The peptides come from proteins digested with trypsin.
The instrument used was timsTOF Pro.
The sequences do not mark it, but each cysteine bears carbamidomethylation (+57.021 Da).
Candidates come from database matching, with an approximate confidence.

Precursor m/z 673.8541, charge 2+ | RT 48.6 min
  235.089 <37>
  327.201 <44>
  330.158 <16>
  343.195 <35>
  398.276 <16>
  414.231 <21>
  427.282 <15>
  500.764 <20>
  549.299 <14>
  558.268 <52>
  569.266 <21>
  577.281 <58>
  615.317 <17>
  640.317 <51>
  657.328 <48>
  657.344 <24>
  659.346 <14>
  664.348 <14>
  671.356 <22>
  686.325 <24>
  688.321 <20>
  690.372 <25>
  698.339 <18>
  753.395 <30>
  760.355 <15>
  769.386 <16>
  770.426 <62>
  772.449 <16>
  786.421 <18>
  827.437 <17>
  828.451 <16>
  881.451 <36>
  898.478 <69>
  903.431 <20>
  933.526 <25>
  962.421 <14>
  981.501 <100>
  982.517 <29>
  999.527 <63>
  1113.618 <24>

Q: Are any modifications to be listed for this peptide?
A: No.

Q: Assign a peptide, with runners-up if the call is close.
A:
1. VLNVCALGATLSE (0.99)

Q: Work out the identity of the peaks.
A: y2+ 235.089, y6+ 577.281, y7+ 690.372, b3+ 327.201, b6+ 657.344, b7+ 770.426, b8+ 827.437, b9+ 898.478, b10+ 999.527, y9-H2O+ 903.431, b5-NH3+ 569.266, b6-NH3+ 640.317, b7-NH3+ 753.395, b9-NH3+ 881.451, b10-H2O+ 981.501, b10-NH3+ 982.517, LGAT internal 343.195